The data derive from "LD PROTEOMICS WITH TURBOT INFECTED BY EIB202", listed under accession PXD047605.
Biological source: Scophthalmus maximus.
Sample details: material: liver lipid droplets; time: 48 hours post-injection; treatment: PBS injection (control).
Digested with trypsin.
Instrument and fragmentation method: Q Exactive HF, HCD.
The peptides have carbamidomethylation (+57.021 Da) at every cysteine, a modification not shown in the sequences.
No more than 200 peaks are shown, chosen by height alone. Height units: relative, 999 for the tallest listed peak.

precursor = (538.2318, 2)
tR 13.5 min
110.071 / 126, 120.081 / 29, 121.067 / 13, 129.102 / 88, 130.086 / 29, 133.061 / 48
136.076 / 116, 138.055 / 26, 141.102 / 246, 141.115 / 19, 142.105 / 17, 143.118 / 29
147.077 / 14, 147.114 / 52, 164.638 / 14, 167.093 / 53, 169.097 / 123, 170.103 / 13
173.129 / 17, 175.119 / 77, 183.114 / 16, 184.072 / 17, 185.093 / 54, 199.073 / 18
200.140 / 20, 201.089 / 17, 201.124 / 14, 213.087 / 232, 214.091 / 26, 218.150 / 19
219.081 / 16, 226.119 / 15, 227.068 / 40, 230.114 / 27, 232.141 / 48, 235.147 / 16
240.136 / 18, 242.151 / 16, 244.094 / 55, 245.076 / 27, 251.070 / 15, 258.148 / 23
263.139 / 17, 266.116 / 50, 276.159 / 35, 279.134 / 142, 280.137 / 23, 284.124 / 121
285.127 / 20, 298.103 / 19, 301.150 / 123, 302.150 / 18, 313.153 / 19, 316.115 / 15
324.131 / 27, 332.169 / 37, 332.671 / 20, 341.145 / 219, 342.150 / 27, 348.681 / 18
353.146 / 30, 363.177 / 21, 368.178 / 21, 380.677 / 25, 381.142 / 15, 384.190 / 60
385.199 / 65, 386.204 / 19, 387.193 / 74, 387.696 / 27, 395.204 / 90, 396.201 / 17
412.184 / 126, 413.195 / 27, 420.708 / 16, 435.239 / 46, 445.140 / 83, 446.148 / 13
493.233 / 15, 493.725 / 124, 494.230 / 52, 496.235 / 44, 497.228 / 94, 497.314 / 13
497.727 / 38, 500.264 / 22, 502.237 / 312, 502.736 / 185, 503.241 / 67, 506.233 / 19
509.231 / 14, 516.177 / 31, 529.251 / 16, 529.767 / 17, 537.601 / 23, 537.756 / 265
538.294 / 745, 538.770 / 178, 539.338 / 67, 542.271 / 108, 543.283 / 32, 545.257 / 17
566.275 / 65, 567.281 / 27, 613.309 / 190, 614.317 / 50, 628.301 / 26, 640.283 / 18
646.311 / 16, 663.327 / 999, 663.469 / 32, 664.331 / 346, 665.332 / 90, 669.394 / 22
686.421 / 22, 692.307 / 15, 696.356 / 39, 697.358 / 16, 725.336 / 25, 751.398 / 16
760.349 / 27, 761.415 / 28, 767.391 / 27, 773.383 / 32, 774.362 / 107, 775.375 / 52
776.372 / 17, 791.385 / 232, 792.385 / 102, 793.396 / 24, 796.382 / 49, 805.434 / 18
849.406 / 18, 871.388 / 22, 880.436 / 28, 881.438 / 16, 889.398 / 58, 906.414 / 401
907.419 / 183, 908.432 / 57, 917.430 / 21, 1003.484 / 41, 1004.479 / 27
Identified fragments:
175.12	y_1
232.14	y_2
395.20	y_3
542.27	y_4
613.31	y_5
760.35	y_6
380.68	y_6²⁺
245.08	b_2
316.12	b_3
227.07	b_2-H2O
298.10	b_3-H2O
445.14	b_4-H2O
516.18	b_5-H2O
506.23	parent-CH4SO²⁺
120.08	F immonium
136.08	Y immonium
614.32	y_5 isotope
Sequence: EDAM(+15.99)AFYGR
Confidence in the match: 90%
Formula: C46H66N12O16S; Theoretical neutral mass: 1074.4440 Da; Share of listed intensity explained: 10%; Bonds covered: 7 of 8; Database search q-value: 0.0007; Residues the ladder does not order: E1-D2